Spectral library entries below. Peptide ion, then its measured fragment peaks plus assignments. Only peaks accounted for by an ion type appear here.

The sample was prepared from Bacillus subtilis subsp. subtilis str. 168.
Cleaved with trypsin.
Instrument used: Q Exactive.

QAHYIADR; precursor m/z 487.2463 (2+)
110.072 = 1000 = imm H; 112.088 = 86 = imm R-NH3; 136.076 = 149 = imm Y; 172.109 = 174 = a2+; 175.119 = 806 = y1+; 182.092 = 366 = b2-H2O+; 200.104 = 60 = b2+; 273.136 = 70 = int(HY-CO); 301.128 = 73 = int(HY); 319.153 = 89 = b3-H2O+
320.136 = 283 = b3-NH3+; 337.162 = 99 = b3+; 361.183 = 129 = y3+; 474.267 = 313 = y4+; 637.333 = 809 = y5+; 774.393 = 285 = y6+
Assignment confidence: 0.99

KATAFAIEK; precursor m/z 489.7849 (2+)
101.108 = 56 = a1+; 102.055 = 64 = imm E; 120.081 = 75 = imm F; 129.102 = 1000 = y1-H2O+; 130.086 = 216 = y1-NH3+; 147.113 = 295 = y1+; 182.129 = 42 = b2-H2O+; 183.113 = 73 = b2-NH3+; 200.139 = 71 = b2+; 258.144 = 147 = y2-H2O+
276.156 = 107 = y2+; 314.169 = 27 = int(AIE); 320.159 = 37 = int(TAF); 389.238 = 52 = y3+; 391.196 = 66 = int(ATAF); 460.275 = 52 = y4+; 590.327 = 65 = b6+; 607.343 = 56 = y5+; 779.425 = 126 = y7+; 832.451 = 27 = b8+
850.464 = 217 = y8+
Assignment confidence: 0.99

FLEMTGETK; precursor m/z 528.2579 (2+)
104.053 = 21 = imm M; 120.081 = 1000 = imm F; 129.102 = 65 = y1-H2O+; 130.087 = 21 = y1-NH3+; 147.113 = 52 = y1+; 233.165 = 391 = a2+; 248.160 = 85 = y2+; 261.159 = 103 = b2+; 434.220 = 57 = y4+; 535.269 = 50 = y5+
666.310 = 81 = y6+; 777.343 = 59 = y7-H2O+; 795.353 = 186 = y7+
Assignment confidence: 0.99

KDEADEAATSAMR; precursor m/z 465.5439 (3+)
102.056 = 621 = imm E; 175.120 = 651 = y1+; 244.129 = 504 = b2+; 559.236 = 683 = b5+; 565.275 = 1000 = y5+; 618.296 = 392 = y6-H2O+; 636.317 = 612 = y6+; 688.273 = 956 = b6+
Assignment confidence: 0.99

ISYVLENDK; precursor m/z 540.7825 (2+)
129.102 = 185 = y1-H2O+; 136.076 = 1000 = imm Y; 147.113 = 197 = y1+; 173.128 = 424 = a2+; 201.122 = 304 = b2+; 235.144 = 132 = int(YV-CO); 263.138 = 174 = int(YV); 376.181 = 269 = y3+; 505.220 = 124 = y4+; 618.313 = 265 = y5+
880.440 = 246 = y7+; 967.464 = 242 = y8+
Assignment confidence: 0.99